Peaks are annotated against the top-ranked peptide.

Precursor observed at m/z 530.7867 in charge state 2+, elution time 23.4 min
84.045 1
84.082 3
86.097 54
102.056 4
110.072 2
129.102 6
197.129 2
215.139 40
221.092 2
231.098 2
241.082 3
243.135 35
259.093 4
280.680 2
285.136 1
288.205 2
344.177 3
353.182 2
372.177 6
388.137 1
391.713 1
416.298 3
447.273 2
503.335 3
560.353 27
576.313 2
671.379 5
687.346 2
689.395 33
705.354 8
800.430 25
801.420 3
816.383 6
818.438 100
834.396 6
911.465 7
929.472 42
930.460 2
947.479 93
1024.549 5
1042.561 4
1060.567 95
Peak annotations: Imm-E-H2O (84.05) | Imm-K-NH3 (84.08) | Imm-L/I (86.10) | Imm-E (102.06) | a2 (215.14) | int EE-CO (231.10) | int EE-H2O (241.08) | b2 (243.14) | int EE (259.09) | y5²⁺ (280.68) | y2 (288.21) | b3 (372.18) | int EEE (388.14) | y3 (416.30) | y4 (503.34) | y5 (560.35) | y6-H2O (671.38) | y6 (689.40) | y7-H2O (800.43) | y7 (818.44) | b8-H2O (911.47) | b8 (929.47) | y8-NH3 (930.46) | y8 (947.48) | prec (1060.57)
Sequence: IEEEGSKRI
Match confidence: very high, 99%
Close rivals: -
Modifications: none
Formula: C44H77N13O17
Calculated mass: 1059.5560 Da
Error: +2.6 ppm
Cleavages seen: 8 of 8
Protein match: Glycogen phosphorylase, liver form (PYGL, P06737)
Species: Homo sapiens
Precursor neutral mass: 1059.559 Da

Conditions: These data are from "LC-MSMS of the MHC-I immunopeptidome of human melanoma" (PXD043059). Biological source: Homo sapiens. Experimental condition: extract: MHC class I immunoprecipitated peptides. These peptides were analyzed without prior protease digestion. Mass spectrometer used: orbitrap.